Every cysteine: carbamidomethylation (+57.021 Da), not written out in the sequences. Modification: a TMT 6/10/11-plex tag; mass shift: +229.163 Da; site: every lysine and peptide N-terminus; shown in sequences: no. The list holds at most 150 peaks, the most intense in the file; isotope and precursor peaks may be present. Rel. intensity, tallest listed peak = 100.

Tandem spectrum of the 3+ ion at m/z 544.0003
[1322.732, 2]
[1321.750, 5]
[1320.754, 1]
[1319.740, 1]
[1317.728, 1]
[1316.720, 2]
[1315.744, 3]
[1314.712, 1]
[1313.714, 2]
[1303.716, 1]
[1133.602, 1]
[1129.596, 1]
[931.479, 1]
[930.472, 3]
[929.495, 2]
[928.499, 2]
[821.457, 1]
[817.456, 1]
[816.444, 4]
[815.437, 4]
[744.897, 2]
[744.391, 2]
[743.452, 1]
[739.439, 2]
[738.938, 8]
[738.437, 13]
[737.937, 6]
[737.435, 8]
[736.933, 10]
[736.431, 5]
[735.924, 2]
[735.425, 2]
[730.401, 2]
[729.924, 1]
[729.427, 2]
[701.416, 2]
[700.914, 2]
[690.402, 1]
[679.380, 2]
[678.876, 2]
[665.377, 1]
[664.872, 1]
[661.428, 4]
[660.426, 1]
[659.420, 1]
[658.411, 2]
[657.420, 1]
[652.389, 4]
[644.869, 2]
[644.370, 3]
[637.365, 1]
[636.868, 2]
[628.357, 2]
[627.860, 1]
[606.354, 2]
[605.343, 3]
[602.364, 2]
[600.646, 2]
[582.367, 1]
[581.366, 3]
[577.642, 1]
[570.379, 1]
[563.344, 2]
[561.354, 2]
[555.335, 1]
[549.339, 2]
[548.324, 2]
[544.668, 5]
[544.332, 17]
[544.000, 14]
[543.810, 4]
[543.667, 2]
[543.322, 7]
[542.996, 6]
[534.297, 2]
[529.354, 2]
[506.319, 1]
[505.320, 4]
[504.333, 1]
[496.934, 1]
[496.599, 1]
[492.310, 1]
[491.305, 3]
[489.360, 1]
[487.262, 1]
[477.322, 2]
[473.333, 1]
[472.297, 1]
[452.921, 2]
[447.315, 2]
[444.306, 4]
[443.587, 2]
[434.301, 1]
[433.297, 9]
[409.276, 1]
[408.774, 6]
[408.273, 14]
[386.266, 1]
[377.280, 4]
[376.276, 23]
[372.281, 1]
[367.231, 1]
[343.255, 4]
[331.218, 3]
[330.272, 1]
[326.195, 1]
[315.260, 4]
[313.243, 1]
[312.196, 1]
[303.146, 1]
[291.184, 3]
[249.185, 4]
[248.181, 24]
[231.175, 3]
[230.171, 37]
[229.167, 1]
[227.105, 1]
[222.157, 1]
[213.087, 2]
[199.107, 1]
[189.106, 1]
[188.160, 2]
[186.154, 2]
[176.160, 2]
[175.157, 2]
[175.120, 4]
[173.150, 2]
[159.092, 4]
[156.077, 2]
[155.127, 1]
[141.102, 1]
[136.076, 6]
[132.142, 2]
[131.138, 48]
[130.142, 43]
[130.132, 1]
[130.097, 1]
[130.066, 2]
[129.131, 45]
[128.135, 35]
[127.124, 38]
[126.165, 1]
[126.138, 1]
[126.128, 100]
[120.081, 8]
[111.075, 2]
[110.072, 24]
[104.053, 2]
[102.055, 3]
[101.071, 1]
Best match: IKDYFEK
Posterior probability: 80%
Close rivals: LKDYFEK, 15%
Mass alone cannot separate the I and L versions.
Neutral mass: 1628.979 Da
Annotated peaks under the best match:
* 126.128 = reporter ion
* 131.138 = reporter ion
* 129.131 = reporter ion
* 130.142 = reporter ion
* 127.124 = reporter ion
* 230.171 = whole tag
* 128.135 = reporter ion
* 376.276 = y1
* 544.332 = prec+++ isotope
* 408.273 = b3++
* 544.000 = prec+++
* 120.081 = immonium F
* 136.076 = immonium Y
* 408.774 = b3++ isotope
* 544.668 = prec+++ 2nd isotope
* 815.437 = y4
* 505.320 = y2
* 377.280 = y1 isotope
* 343.255 = b1
* 816.444 = y4 isotope
* 652.389 = y3
* 315.260 = a1
* 930.472 = y5
* 231.175 = whole tag isotope
* 102.055 = immonium E
* 644.370 = y6++
* 132.142 = reporter ion isotope
* 563.344 = b5++
* 644.869 = y6++ isotope
* 628.357 = b6++ isotope
* 627.860 = b6++
* 130.132 = reporter ion
* 409.276 = b3++ 2nd isotope
* 931.479 = y5 isotope
* 506.319 = y2 isotope

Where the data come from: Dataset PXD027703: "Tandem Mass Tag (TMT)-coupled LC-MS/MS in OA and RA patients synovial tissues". The sample material stems from Homo sapiens. Recorded for this sample: run type: fraction series; material: synovial tissue; mixed groups: rheumatoid arthritis pools and osteoarthritis pools; extract: high pH reversed-phase peptide fraction. Protease: trypsin. Tandem mass spectra were obtained on Q Exactive by means of HCD fragmentation.